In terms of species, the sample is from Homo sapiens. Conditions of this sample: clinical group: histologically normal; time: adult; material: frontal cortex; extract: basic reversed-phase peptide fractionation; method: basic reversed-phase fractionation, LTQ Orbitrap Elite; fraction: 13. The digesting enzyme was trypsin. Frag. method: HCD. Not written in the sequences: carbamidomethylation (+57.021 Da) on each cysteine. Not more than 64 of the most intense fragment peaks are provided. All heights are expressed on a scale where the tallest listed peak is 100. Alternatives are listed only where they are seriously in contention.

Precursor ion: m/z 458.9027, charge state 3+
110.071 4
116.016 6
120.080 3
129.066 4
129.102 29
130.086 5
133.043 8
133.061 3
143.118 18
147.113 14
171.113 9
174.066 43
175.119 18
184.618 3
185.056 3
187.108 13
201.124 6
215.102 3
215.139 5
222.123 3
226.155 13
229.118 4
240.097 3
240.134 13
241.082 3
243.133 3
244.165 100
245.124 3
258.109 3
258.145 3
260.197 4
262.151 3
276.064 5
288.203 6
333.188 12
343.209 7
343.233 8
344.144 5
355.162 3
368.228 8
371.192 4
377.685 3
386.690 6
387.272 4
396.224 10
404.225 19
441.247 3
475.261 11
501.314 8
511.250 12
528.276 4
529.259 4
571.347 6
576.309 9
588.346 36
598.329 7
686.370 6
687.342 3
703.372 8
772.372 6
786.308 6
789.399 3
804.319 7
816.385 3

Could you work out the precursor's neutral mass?
Neutral mass = 3 × (m/z − 1.00728) = 1373.686 Da.

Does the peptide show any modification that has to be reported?
The answer is no.

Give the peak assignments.
175.119 y1 | 262.151 y2 | 333.188 y3 | 404.225 y4 | 475.261 y5 | 576.309 y6 | 171.113 b2 | 245.124 y2-NH3 | 687.342 y7-H2O | 816.385 y8-H2O | 143.118 a2

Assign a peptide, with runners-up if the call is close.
{"AVLEQEETAAASR": "strong, 90%"}

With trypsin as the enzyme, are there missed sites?
No missed cleavages.

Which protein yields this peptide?
Band 4.1-like protein 3 (EPB41L3, Q9Y2J2), residues 912 to 924.

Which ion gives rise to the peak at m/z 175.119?
m/z 175.119, ion y1, the last residue (R), charge 1+.